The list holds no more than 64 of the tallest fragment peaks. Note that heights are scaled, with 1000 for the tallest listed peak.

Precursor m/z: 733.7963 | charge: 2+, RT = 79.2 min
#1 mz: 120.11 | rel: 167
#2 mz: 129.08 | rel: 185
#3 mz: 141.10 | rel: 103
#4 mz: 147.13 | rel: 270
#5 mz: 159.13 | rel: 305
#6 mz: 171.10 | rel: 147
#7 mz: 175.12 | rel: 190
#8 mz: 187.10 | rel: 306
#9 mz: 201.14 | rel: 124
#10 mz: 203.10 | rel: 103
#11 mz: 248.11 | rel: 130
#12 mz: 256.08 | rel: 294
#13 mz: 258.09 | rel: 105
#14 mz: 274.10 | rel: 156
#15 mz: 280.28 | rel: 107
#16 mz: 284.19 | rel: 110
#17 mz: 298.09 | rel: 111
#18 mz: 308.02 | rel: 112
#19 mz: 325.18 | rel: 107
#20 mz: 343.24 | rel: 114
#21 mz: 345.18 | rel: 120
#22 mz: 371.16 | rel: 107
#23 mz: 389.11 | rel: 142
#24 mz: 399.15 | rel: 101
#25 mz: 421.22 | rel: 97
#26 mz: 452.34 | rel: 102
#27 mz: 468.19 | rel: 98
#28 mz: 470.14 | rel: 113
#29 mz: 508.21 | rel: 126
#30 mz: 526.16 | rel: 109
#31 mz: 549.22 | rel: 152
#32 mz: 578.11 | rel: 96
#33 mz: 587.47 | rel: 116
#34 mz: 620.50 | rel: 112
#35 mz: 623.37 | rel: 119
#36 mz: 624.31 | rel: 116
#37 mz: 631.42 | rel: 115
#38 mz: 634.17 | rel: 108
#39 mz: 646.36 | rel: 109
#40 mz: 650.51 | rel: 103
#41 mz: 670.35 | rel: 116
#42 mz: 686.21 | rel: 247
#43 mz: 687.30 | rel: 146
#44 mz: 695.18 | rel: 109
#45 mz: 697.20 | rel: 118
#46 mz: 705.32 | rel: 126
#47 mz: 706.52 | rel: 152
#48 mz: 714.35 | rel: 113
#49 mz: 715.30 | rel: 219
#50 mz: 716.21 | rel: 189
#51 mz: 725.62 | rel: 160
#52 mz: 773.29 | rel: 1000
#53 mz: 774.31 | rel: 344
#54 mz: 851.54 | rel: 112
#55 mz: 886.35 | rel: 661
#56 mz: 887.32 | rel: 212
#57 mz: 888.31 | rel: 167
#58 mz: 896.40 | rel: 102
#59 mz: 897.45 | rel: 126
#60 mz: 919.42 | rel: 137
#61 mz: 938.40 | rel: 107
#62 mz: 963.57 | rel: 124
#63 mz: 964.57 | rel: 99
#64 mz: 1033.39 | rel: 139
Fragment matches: immonium F (120.11), a2 (159.13), y1 (175.12), b2 (187.10), b3-H2O (256.08), b3 (274.10), y4 (526.16), y5 (686.21), y11++ (705.32), y6 (773.29), y6 13C (774.31), y7 (886.35), y7 13C (887.32), y8 (1033.39)
Interpretation: GESC(cam)FLSC(cam)GYMR [0.99]
Modifications: carbamidomethylation on C4 and carbamidomethylation on C8 | Elemental formula: C60H91N17O20S3 | Precursor error: -0.5 ppm | Share of listed intensity explained: 40% | Backbone bonds with an ion: 9 of 11 | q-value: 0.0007 | Organism: Mus musculus | Order taken from the database: G9-M11

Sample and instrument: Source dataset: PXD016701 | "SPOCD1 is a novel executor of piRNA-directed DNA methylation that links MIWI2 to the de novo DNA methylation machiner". Organism(s): Mus musculus. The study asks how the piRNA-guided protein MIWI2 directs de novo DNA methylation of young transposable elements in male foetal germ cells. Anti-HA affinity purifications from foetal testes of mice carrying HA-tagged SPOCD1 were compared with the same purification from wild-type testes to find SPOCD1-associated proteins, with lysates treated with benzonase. Recorded for this sample: material: foetal testis; time: embryonic day 16.5; genotype: wild type; treatment: benzonase; extract: anti-HA immunoprecipitation. Digestion protease: trypsin. Instrument and fragmentation method: Orbitrap Fusion Lumos, HCD. Fragment m/z values are accurate only to about 0.5.